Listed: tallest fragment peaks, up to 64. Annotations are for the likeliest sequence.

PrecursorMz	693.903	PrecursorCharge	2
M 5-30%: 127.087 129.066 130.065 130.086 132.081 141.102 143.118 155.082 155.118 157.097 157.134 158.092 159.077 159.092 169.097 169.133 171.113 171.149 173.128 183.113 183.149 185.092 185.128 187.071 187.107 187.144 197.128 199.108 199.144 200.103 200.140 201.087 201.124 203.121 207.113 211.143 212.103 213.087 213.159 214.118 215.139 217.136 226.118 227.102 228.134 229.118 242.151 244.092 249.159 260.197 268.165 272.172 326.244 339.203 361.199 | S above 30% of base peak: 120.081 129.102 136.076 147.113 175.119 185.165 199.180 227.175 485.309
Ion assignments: 147.11 (y_1+ +K), 260.20 (y_2+ +L), 485.31 (y_4+ +PQ), 227.18 (b_2+ +LL), 326.24 (b_3+ +V), 129.10 (y_1-H2O+), 130.09 (y_1-NH3+), 199.18 (a_2+), 339.20 (int(PQL)), 136.08 (imm Y)
Potential peptides: {"LLVVAENYPQLK": 0.90}
Modified residues: none
Calculated mass: 1385.7919 Da
Order taken from the database: V4-Y8, P9-Q10

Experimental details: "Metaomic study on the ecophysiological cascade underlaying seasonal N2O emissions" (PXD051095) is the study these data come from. Recorded for this sample: organism: wastewater treatment plant microbial community; extract: total protein, tryptic peptides. Digestion: trypsin. The fragmentation method was HCD, and the measurements were made on Q Exactive Plus.